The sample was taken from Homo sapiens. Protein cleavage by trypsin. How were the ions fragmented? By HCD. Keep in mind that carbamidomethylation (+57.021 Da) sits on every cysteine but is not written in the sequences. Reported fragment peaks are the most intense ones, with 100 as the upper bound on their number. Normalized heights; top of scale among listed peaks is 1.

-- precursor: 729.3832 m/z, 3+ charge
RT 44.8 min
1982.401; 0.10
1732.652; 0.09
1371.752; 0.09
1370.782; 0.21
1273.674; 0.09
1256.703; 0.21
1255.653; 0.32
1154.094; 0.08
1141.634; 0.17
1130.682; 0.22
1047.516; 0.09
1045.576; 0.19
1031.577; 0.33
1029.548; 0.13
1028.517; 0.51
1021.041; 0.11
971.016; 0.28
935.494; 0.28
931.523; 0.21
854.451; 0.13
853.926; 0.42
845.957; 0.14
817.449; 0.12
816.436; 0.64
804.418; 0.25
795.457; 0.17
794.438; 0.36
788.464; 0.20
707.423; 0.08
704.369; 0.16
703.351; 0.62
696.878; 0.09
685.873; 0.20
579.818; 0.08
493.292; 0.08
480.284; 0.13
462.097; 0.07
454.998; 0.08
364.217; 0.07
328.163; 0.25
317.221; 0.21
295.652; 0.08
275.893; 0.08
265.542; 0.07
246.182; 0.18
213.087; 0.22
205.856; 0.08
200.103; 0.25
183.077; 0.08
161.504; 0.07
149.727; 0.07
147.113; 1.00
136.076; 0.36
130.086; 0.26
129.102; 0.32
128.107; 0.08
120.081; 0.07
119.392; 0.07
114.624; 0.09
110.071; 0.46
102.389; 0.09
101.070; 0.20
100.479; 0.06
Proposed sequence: [+42.0106]-RFTAQGLPDLNHSQVYAVK
Assignment confidence: very strong
Theoretical neutral mass: 2185.1280 Da
Bonds covered: 10 of 18
Source protein: Regulator of nonsense transcripts 1 (UPF1, Q92900)
Precursor neutral mass: 2185.128 Da
Order taken from the database: R1-G6, L10-N11, S13-V15
Assigned peaks:
imm Q	101.070
imm H	110.071
imm F	120.081
y1-H2O	129.102
y1-NH3	130.086
imm Y	136.076
y1	147.113
int. AQ	200.103
int. PD	213.087
y2	246.182
y3	317.221
y4	480.284
y10^2	579.818
b6	703.351
y7	794.438
b7	816.436
b15^2	853.926
b9	1028.517
b11	1255.653
y11	1273.674